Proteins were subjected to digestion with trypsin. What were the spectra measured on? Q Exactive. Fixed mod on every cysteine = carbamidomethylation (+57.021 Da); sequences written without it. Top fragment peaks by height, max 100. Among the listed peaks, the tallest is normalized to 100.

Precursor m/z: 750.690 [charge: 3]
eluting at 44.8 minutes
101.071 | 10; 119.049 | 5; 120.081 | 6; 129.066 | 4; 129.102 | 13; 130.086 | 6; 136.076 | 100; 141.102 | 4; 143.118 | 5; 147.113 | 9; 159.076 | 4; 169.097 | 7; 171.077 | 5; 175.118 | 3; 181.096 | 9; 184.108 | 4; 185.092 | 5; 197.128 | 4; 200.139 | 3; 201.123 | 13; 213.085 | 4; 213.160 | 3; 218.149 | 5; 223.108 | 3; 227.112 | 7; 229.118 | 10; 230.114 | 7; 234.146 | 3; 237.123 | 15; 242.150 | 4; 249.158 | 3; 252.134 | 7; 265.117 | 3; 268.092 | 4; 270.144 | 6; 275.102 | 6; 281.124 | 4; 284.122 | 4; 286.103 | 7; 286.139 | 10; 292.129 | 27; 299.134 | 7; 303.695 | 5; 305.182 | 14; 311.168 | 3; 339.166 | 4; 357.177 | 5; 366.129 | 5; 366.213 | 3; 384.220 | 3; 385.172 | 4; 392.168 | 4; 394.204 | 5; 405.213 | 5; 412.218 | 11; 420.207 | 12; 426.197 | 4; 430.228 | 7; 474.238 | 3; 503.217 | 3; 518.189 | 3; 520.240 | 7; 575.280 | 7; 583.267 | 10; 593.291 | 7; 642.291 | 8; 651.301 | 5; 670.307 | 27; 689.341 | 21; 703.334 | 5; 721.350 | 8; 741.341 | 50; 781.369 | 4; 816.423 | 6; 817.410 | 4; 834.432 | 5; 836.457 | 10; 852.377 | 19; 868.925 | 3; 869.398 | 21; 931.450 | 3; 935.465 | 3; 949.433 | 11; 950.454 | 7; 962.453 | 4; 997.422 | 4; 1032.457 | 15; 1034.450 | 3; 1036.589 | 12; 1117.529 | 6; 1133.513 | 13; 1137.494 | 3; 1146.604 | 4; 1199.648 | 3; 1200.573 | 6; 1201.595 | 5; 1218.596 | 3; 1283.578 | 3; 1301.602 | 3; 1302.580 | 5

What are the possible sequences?
AGTSLYQIDPATYQASYDSAK [confident, 99%]

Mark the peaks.
136.076 immonium Y | 741.341 y7 | 292.129 int. YQ | 670.307 y6 | 869.398 y8 | 852.377 y8-NH3 | 1032.457 y9 | 237.123 int. TY-CO | 305.182 y3 | 129.102 y1-H2O | 201.123 y2-NH3 | 1133.513 y10 | 420.207 y4 | 412.218 b5-H2O | 583.267 y5 | 229.118 int. ID | 101.071 a2 | 147.113 y1 | 642.291 y12-H2O++ | 721.350 b7 | 593.291 b6 | 252.134 int. PAT-H2O | 520.240 int. YQID | 169.097 int. PA | 575.280 b6-H2O | 230.114 b3 | 430.228 b5 | 299.134 b4-H2O | 130.086 y1-NH3 | 1200.573 b12-H2O | 816.423 b8-H2O | 270.144 int. PAT | 834.432 b8 | 651.301 y12++ | 703.334 b7-H2O | 185.092 int. DP-CO | 218.149 y2 | 357.177 int. QID | 405.213 int. LYQ | 366.129 int. SYD | 284.122 int. DPA | 242.150 int. QI | 426.197 y8-H2O++ | 385.172 int. DPAT | 817.410 b8-NH3 | 129.066 b2 | 213.085 int. DP | 141.102 int. PA-CO | 159.076 int. GT | 931.450 b9-H2O | 265.117 int. TY | 1301.602 y12 | 1283.578 y12-H2O | 1218.596 b12 | 200.139 y2-H2O

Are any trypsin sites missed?
Count: 0.